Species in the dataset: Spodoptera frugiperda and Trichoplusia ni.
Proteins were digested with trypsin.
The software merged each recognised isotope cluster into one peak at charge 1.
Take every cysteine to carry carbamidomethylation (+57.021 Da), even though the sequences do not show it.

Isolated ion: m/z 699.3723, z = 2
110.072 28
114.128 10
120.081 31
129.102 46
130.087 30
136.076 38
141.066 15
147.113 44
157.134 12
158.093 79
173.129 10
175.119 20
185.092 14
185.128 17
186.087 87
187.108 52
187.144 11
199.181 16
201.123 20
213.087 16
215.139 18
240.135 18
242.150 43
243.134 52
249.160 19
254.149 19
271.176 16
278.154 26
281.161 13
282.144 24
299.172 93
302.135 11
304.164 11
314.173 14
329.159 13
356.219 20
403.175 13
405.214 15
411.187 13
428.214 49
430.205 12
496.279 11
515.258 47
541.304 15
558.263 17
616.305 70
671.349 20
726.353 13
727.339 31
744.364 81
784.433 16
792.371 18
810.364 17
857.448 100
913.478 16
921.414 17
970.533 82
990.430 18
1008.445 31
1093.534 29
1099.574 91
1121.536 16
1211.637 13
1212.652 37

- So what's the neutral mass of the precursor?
  Mass (neutral) 1396.730 Da, computed as (m/z − 1.00728) × 2.

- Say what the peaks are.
  187.11  y2
302.14  y3
515.26  y5
616.31  y6
744.36  y7
857.45  y8
970.53  y9
1099.57  y10
1212.65  y11
186.09  b2
299.17  b3
428.21  b4
541.30  b5
1211.64  b11
726.35  y7-H2O
727.34  y7-NH3
281.16  b3-H2O
282.14  b3-NH3
411.19  b4-NH3
158.09  a2
271.18  a3
157.13  int. AL-CO
185.09  int. DP-CO
185.13  int. AL
213.09  int. DP
215.14  int. LE-CO
242.15  int. LQ
243.13  int. LE
314.17  int. ALE
329.16  int. GRD
356.22  int. LEL
430.21  int. TGRD

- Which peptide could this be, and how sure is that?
  NALELLQTGRDPA
Probability correct: 99%
Next best: none

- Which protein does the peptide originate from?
  Vta1 (Vta1, A0A3S8NFU3, Spodoptera frugiperda), residues 310 to 322; number of other genes with the same peptide: 3.